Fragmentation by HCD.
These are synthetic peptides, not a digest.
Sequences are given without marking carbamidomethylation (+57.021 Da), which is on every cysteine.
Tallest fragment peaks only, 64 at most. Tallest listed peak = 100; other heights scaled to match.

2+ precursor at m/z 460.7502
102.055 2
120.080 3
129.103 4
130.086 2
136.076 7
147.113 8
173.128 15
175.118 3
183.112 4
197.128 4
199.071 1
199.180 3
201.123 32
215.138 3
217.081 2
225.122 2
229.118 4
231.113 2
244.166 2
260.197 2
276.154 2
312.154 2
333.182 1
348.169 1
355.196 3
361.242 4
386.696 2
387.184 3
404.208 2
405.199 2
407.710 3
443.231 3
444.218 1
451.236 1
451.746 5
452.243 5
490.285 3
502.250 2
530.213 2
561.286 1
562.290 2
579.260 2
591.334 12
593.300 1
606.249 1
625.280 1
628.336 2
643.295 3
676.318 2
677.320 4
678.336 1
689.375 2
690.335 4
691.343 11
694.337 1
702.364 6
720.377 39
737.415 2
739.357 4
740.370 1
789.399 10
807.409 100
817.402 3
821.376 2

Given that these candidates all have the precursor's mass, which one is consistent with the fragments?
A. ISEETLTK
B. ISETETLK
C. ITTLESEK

Chosen: B (ISETETLK). b and y ion matches: 7 for A, 9 for B and 5 for C.

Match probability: 0.99
Annotated peaks:
y7 807.409
y6 720.377
b2 201.123
a2 173.128
y5 591.334
y7-H2O 789.399
y1 147.113
y6-H2O 702.364
precursor-H2O++ isotope 452.243
precursor-H2O++ 451.746
y3 361.242
y1-H2O 129.103
internal-TL-H2O 197.128
b2-H2O 183.112
y4 490.285
internal-TL 215.138
b6-H2O 643.295
y2 260.197
immonium E 102.055
b3-H2O 312.154
y1-NH3 130.086
internal-SE 217.081
y7++ 404.208
internal-SE-H2O 199.071